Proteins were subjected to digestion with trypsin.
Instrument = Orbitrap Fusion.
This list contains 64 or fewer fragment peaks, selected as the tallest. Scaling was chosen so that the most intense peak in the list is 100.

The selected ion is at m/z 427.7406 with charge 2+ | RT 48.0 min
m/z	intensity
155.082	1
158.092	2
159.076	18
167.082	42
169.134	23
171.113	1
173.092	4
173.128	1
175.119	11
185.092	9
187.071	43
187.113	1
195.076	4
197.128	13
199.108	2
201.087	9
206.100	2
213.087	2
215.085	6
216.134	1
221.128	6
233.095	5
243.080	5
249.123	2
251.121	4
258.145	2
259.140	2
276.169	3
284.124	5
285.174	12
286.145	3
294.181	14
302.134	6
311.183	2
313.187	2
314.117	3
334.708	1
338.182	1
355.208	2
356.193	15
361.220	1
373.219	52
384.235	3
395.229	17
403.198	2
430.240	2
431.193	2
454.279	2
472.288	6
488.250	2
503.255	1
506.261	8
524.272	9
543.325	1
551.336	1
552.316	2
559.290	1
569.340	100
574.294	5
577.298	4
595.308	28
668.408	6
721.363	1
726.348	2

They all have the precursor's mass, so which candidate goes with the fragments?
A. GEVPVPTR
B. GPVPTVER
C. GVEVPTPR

Option A, GEVPVPTR.

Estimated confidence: 99%
Ion assignments:
ion	m/z
y1+	175.119
y2+	276.169
y3+	373.219
y4+	472.288
y5+	569.340
y5++	285.174
y6+	668.408
y6++	334.708
b2+	187.071
y1-NH3+	158.092
y2-NH3+	259.140
y3-H2O+	355.208
y3-NH3+	356.193
y4-H2O+	454.279
y5-H2O+	551.336
y5-NH3+	552.316
a2+	159.076
a3+	258.145
int(VP-CO)	169.134
int(PT-CO)	171.113
int(VP)	197.128
int(PT)	199.108
Likely interfering peptide: EMAETFK, 2+, precursor 428.20. Ions: y2+ 294.181, y3+ 395.229, y4+ 524.272, y5+ 595.308, y6+ 726.348